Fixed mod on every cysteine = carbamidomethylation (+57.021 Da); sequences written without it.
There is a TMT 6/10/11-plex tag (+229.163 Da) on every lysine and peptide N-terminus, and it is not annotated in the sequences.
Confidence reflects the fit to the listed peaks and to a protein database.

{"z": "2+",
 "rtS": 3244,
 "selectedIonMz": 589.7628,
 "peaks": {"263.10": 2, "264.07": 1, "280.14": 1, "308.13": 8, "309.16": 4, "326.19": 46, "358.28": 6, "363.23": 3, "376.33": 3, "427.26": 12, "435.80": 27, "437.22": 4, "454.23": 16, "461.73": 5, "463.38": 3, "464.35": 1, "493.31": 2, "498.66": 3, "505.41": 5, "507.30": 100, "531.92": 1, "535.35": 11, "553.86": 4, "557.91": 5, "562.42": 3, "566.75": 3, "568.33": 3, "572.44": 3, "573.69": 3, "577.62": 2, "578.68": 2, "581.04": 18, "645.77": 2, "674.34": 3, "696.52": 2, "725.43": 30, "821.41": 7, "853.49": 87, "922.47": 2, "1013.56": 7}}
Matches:
1) QM[Oxidation]GYQCF 99%
Formula: C48[13C]4H76N11[15N]O15S2
Calculated mass: 1177.5099 Da
Error: +1.0 ppm
Matched intensity: 53%
Cleavages seen: 6 of 6
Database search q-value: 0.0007
Species: Homo sapiens
Observed mass: 1177.511 Da
Specificity: one end was not made by the enzyme
Ion assignments: 308.13 -> y2-H2O | 326.19 -> y2 | 358.28 -> b1 | 437.22 -> y3-NH3 | 454.23 -> y3 | 505.41 -> b2 | 562.42 -> b3 | 581.04 -> p-H2O^2 | 674.34 -> y5 | 725.43 -> b4 | 821.41 -> y6 | 853.49 -> b5 | 1013.56 -> b6

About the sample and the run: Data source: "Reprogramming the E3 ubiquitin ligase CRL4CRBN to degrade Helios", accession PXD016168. Species: Homo sapiens. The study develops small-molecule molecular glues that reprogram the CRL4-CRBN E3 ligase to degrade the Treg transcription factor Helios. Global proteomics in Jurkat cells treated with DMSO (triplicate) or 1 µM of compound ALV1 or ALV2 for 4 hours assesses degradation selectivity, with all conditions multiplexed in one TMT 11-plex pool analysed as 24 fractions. Recorded for this sample: run type: fraction series; strain: Jurkat; material: cells; health: T-cell acute lymphoblastic leukemia cell line; time: 4 hours; tmt channels: vehicle (DMSO) x3, ALV1 1 µM, ALV2 1 µM; fraction: 18. The peptides come from proteins digested with trypsin. Spectra from Orbitrap Fusion Lumos, fragmentation method CID. Fragment tolerance: 0.5 m/z.